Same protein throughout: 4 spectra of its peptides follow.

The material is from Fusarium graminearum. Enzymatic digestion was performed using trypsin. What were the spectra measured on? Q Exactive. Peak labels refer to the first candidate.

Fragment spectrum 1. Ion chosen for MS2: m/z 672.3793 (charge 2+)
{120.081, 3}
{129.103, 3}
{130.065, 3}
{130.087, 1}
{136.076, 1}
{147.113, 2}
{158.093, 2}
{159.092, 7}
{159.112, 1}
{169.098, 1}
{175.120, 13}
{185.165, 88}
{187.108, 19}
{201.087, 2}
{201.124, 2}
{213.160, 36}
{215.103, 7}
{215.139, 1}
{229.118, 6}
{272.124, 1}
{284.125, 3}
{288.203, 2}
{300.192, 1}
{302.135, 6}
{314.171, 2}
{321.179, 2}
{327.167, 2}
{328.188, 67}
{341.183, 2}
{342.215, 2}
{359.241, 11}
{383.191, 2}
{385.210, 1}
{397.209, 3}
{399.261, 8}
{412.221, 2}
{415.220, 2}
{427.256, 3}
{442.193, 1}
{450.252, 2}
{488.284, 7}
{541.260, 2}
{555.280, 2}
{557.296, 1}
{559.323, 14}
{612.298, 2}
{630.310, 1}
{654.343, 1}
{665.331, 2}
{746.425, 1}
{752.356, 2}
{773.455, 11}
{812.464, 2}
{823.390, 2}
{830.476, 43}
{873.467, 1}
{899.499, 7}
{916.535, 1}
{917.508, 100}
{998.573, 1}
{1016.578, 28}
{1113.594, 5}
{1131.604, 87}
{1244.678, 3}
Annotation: 175.12 y1 +R, 288.20 y2 +I, 359.24 y3 +A, 488.28 y4 +E, 559.32 y5 +A, 773.46 y7 +TL, 830.48 y8 +G, 917.51 y9 +S, 1016.58 y10 +V, 1131.60 y11 +D, 1244.68 y12 +I, 213.16 b2 +VI, 328.19 b3 +D, 427.26 b4 +V, 158.09 y1-NH3, 342.22 y3-NH3, 812.46 y8-H2O, 899.50 y9-H2O, 450.25 y9-H2O++, 998.57 y10-H2O, 1113.59 y11-H2O, 557.30 y11-H2O++, 654.34 b7-H2O, 185.17 a2, 300.19 a3, 399.26 a4, 159.11 int VS-CO, 169.10 int VS-H2O, 187.11 int VS, 201.09 int AE, 201.12 int ID-CO, 215.10 int DV, 215.14 int TL, 229.12 int ID, 272.12 int AEA, 284.13 int DVS-H2O, 302.14 int DVS, 314.17 int LAE, 385.21 int LAEA, 415.22 int IDVS
Candidate: VIDVSGTLAEAIR
Probability: 0.99
Runners-up: none found

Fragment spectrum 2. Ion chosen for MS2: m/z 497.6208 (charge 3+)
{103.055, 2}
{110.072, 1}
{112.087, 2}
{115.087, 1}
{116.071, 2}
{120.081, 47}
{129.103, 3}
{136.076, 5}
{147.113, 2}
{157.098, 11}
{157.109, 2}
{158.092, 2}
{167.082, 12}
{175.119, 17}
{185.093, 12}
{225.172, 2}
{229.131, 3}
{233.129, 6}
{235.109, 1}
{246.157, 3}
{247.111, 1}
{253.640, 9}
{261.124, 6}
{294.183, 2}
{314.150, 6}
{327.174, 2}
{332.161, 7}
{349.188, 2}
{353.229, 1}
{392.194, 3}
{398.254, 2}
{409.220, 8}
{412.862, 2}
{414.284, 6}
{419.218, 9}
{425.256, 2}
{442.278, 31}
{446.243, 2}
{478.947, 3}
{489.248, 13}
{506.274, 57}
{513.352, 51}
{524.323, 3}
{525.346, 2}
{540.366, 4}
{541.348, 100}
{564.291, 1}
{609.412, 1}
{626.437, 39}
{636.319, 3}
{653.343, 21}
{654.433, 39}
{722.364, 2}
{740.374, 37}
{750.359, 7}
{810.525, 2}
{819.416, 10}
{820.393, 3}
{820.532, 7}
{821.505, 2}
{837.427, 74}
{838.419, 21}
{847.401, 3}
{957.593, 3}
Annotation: 175.12 y1 +R, 246.16 y2 +A, 409.22 y3 +Y, 506.27 y4 +P, 253.64 y4++, 653.34 y5 +F, 327.17 y5++, 740.37 y6 +S, 837.43 y7 +P, 419.22 y7++, 442.28 b4, 541.35 b5 +V, 654.43 b6 +I, 157.11 y1-H2O, 158.09 y1-NH3, 229.13 y2-NH3, 392.19 y3-NH3, 489.25 y4-NH3, 636.32 y5-NH3, 722.36 y6-H2O, 819.42 y7-H2O, 353.23 b3-H2O, 425.26 b4-NH3, 524.32 b5-NH3, 414.28 a4, 513.35 a5, 626.44 a6, 157.10 int PS-CO, 167.08 int PS-H2O, 185.09 int PS, 233.13 int PY-CO, 235.11 int SF, 261.12 int PY, 314.15 int PSF-H2O, 332.16 int PSF, 112.09 imm R-NH3, 120.08 imm F, 136.08 imm Y
Candidate: RITAVIPSFPYAR
Probability: 0.99
Runners-up: none found

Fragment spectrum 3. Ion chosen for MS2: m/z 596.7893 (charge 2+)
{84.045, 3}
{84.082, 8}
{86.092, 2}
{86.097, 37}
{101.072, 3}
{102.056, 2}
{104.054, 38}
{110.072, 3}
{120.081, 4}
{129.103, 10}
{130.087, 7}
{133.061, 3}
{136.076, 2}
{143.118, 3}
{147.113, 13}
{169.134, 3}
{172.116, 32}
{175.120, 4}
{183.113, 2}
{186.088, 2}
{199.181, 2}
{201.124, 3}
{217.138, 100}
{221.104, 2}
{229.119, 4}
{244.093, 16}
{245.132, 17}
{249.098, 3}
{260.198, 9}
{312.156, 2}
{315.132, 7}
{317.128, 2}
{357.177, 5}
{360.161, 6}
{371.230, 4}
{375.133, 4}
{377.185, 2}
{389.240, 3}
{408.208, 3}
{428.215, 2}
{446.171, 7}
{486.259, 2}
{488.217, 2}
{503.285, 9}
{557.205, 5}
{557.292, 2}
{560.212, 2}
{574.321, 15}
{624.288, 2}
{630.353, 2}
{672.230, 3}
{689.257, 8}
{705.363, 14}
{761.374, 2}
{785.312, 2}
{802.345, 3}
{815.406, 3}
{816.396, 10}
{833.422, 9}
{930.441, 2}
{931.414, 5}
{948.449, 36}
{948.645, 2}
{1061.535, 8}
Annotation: 147.11 y1 +K, 260.20 y2 +I, 389.24 y3 +E, 503.29 y4 +N, 574.32 y5 +A, 705.36 y6 +M, 833.42 y7 +Q, 948.45 y8 +D, 1061.54 y9 +L, 245.13 b2 +ML, 360.16 b3 +D, 488.22 b4 +Q, 129.10 y1-H2O, 130.09 y1-NH3, 371.23 y3-H2O, 486.26 y4-NH3, 557.29 y5-NH3, 815.41 y7-H2O, 816.40 y7-NH3, 408.21 y7-H2O++, 930.44 y8-H2O, 931.41 y8-NH3, 217.14 a2, 186.09 int AN, 201.12 int LD-CO, 229.12 int LD, 244.09 int DQ, 315.13 int ANE, 317.13 int MAN, 357.18 int LDQ, 375.13 int DQM, 428.22 int ANEI, 446.17 int DQMA, 84.05 imm E-H2O, 84.08 imm K-NH3, 86.10 imm L/I, 101.07 imm Q, 102.06 imm E, 104.05 imm M
Candidate: MLDQMANEIK
Probability: 0.99
Runners-up: none found

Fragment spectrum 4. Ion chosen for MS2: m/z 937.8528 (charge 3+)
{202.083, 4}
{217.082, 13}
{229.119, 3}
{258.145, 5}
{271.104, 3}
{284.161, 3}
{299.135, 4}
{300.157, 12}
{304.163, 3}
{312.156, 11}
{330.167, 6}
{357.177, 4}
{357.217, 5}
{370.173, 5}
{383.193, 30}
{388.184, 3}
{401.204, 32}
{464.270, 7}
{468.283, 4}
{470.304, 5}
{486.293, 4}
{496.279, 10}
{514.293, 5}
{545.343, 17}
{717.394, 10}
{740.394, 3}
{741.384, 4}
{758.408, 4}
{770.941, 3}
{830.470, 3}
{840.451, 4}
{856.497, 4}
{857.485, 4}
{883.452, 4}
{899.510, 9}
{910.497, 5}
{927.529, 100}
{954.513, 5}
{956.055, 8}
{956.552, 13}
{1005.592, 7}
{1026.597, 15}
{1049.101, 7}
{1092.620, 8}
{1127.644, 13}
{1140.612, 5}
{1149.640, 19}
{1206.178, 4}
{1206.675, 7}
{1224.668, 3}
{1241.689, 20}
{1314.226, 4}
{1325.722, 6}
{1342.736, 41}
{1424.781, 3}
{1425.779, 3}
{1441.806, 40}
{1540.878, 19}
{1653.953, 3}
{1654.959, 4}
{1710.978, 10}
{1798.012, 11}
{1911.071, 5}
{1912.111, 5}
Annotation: 304.16 y2 +ER, 545.34 y4 +KI, 717.39 y6 +GD, 830.47 y7 +L, 927.53 y8 +P, 464.27 y8++, 1026.60 y9 +V, 1127.64 y10 +T, 1241.69 y11 +N, 1342.74 y12 +T, 1441.81 y13 +V, 1540.88 y14 +V, 770.94 y14++, 1653.95 y15 +L, 1710.98 y16 +G, 1798.01 y17 +S, 899.51 y17++, 956.06 y18++ +L, 1005.59 y19++ +V, 1049.10 y20++ +S, 1092.62 y21++ +S, 1149.64 y22++ +N, 1206.18 y23++ +I, 1314.23 y25++ +DT, 300.16 b3 +AID, 401.20 b4 +T, 514.29 b5 +I, 910.50 y8-NH3, 1224.67 y11-NH3, 1325.72 y12-NH3, 1424.78 y13-NH3, 383.19 b4-H2O, 496.28 b5-H2O, 883.45 b9-H2O, 486.29 a5, 202.08 int NS, 217.08 int DT, 229.12 int ID, 258.15 int LSG, 312.16 int IDT-H2O, 330.17 int IDT, 357.22 int DKI, 388.18 int NSSV, 956.55 y18++ M+1, 1206.68 y23++ M+1, 1425.78 y13-NH3 M+1, 1654.96 y15 M+1
Candidate: AIDTINSSVLSGLVVTNTVPLGDKIER
Probability: 0.99
Runners-up: none found

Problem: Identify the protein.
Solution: ribose-phosphate diphosphokinase (FUG_LOCUS89529, A0A2H3GYN4, Gibberella zeae).

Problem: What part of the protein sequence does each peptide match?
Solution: MLDQMANEIK (1-10), RITAVIPSFPYAR (90-102), AIDTINSSVLSGLVVTNTVPLGDKIER (262-288), VIDVSGTLAEAIR (294-306).

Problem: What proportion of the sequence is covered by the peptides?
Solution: They cover 63 of 323 residues (20%).